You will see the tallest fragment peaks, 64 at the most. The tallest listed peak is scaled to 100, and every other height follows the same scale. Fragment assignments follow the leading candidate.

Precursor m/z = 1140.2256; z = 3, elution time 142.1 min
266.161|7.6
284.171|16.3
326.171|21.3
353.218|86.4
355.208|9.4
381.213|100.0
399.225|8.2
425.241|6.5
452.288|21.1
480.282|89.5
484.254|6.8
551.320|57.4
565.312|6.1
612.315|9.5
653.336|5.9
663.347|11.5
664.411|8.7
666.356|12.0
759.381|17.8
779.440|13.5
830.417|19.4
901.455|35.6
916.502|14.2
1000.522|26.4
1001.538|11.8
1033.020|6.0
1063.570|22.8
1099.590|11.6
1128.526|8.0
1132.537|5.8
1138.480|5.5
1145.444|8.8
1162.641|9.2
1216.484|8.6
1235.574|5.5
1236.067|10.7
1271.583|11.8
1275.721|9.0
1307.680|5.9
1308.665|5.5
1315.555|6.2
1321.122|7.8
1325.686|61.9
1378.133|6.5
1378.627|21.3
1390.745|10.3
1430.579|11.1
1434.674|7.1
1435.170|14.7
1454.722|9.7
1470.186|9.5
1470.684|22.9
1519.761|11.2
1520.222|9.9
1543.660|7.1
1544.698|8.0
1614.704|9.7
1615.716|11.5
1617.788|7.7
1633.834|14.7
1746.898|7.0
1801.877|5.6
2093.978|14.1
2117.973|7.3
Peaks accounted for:
| m/z | ion |
|---|---|
| 284.171 | y2 +HK |
| 355.208 | y3 +A |
| 484.254 | y4 +E |
| 612.315 | y5 +Q |
| 759.381 | y6 +F |
| 830.417 | y7 +A |
| 901.455 | y8 +A |
| 1000.522 | y9 +V |
| 1099.590 | y10 +V |
| 1325.686 | y12 +PE |
| 663.347 | y12(2+) |
| 1454.722 | y13 +E |
| 1617.788 | y14 +Y |
| 2117.973 | y19 |
| 1235.574 | y23(2+) |
| 1378.133 | y26(2+) +DVA |
| 1434.674 | y27(2+) +I |
| 1470.186 | y28(2+) +A |
| 381.213 | b4 |
| 480.282 | b5 +V |
| 551.320 | b6 +A |
| 664.411 | b7 +I |
| 779.440 | b8 +D |
| 1801.877 | b19 |
| 2093.978 | b21 +YE |
| 266.161 | y2-H2O |
| 1307.680 | y12-H2O |
| 1308.665 | y12-NH3 |
| 353.218 | a4 |
| 452.288 | a5 |
| 326.171 | int. PEV |
| 399.225 | int. VAID |
| 425.241 | int. PEVV |
| 1236.067 | y23(2+)+i |
| 1435.170 | y27(2+)+i |
| 1470.684 | y28(2+)+i |
Best match: [Gln->pyro-Glu]-QLGVVAIDVAGSAHGADEQYEPEVVAAFQEAHK, probability 0.99
Formula: C151H228N40O51 | Theoretical neutral mass: 3417.6477 Da | Mass error: +2.1 ppm | Intensity explained: 73% | Bond coverage: 19 of 32 | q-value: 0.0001 | Neutral mass: 3417.655 Da

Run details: Organisms in this study: Caenorhabditis elegans and Homo sapiens. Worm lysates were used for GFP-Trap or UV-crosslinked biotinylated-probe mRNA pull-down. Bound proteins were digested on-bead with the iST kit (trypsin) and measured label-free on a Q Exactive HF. The protease used was trypsin. These are HCD spectra acquired on Q Exactive HF.